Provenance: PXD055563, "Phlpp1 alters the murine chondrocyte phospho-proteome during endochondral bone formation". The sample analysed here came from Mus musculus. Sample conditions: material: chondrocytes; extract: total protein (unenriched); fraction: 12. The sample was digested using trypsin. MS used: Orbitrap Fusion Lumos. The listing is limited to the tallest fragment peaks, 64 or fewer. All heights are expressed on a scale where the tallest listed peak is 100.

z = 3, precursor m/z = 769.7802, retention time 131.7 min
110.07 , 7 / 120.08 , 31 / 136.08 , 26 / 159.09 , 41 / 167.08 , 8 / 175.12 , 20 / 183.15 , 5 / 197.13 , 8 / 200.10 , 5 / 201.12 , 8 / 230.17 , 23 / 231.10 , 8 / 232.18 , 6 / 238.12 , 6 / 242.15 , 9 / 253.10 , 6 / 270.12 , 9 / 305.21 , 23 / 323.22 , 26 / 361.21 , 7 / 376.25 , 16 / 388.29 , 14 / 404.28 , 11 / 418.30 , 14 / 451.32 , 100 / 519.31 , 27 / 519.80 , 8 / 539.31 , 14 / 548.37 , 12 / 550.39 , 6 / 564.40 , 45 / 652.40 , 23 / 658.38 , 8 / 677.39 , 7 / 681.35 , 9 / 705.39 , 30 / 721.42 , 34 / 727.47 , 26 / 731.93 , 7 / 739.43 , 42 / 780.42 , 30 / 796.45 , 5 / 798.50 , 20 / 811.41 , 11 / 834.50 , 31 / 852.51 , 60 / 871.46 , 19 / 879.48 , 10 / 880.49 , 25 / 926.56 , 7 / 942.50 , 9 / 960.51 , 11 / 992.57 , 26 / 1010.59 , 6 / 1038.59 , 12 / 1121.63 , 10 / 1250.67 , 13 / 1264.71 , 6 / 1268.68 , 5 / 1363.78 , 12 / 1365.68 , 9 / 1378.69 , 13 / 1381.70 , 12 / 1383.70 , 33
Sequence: (+304.21)-AYLSIWTELQAYIK(+304.21)
Match confidence: secure, 99%
Modifications: a TMTpro tag on the N-terminus and a TMTpro tag on K14 | Formula: C98[13C]14H173N19[15N]4O28 | Error: +0.7 ppm | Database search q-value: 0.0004 | Observed mass: 2306.319 Da | Residues whose order the peaks leave open: T7-E8
Interpreted peaks: 451.32 y1; 852.51 b5; 564.40 y2; 739.43 b4; 159.09 immonium W; 721.42 b4-H2O; 834.50 b5-H2O; 727.47 y3; 136.08 immonium Y; 652.40 b3; 305.21 whole tag; 798.50 y4; 376.25 b1; 539.31 b2; 1250.67 b8-H2O; 1038.59 b6; 1121.63 b7-H2O; 242.15 int. LQ; 231.10 int. TE; 201.12 int. LS; 926.56 y5; 1010.59 a6; 200.10 int. QA; 1268.68 b8
Likely also present: (+304.21)-FDGGVVIAADMLGSYGSLAR, 3+, precursor 768.41. Ions: 175.12 y1; 681.35 b4; 780.42 b5; 879.48 b6; 992.57 b7